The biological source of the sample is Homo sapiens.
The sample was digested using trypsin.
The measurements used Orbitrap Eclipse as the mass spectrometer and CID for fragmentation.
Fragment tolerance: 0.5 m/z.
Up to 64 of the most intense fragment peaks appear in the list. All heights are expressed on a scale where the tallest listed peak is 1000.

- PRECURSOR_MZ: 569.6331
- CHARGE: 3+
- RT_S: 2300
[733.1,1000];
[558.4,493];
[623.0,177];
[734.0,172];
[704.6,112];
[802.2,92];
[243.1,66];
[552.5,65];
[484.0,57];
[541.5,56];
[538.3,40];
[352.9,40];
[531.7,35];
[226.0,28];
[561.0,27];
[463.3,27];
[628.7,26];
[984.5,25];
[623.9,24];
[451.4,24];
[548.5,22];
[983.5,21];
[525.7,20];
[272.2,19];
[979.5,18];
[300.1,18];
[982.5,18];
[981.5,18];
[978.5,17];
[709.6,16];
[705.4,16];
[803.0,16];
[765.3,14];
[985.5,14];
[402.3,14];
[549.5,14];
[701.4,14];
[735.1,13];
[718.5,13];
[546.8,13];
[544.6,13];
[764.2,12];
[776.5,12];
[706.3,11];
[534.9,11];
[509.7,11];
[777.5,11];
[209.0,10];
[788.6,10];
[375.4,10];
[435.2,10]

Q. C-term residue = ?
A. That is arginine (R).

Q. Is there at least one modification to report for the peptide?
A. Yes, it carries a TMTpro tag on K9.

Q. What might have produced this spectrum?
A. NQGYYDYVK(+304.21)PR, probability 99%

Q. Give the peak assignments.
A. 226.0 = b2-NH3, 243.1 = b2, 352.9 = y3^2+, 463.3 = b4, 484.0 = y5^2+, 541.5 = y6^2+, 623.0 = y7^2+, 704.6 = y3 or y8^2+, 733.1 = y9^2+

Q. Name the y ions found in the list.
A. y3, y5, y6, y7 and y9.

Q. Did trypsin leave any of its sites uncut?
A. There are none.

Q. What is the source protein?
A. 2-oxoglutarate dehydrogenase complex component E1 (OGDH, Q02218), residues 962 to 972.

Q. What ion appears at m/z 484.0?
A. For m/z 484.0, the assignment is y5^2+: the last 5 residues (YVKPR), charge 2+.